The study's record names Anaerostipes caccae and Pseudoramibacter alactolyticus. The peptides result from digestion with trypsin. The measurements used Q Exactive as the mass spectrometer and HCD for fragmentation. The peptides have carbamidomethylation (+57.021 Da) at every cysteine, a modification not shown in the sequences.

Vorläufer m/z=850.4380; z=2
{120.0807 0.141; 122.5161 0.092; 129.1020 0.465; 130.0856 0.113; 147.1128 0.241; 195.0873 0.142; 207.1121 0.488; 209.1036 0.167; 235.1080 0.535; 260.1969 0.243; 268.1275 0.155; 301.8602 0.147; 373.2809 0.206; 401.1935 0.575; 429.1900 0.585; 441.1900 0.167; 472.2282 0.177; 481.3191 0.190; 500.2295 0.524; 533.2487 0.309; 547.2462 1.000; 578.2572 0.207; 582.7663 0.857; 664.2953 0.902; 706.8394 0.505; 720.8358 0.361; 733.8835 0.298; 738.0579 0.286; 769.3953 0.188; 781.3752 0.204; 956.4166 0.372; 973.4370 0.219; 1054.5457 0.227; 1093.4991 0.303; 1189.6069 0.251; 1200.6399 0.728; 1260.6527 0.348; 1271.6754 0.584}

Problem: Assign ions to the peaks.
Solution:
147.1128	y1
260.1969	y2
373.2809	y3
1200.6399	y11
1271.6754	y12
235.1080	b2
429.1900	b4
500.2295	b5
956.4166	b10
547.2462	b11^2+
582.7663	b12^2+
664.2953	b13^2+
720.8358	b14^2+
129.1020	y1-H2O
130.0856	y1-NH3
207.1121	a2
401.1935	a4
472.2282	a5
195.0873	internal GH
209.1036	internal HA
120.0807	imm(F)

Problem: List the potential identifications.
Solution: SFGHAGDGNLHAYILK - fairly confident

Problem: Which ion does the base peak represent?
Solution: The annotation at m/z 547.2462 is b11^2+, which stands for the first 11 residues (SFGHAGDGNLH), charge 2+.

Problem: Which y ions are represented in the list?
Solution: y1, y2, y3, y11 and y12.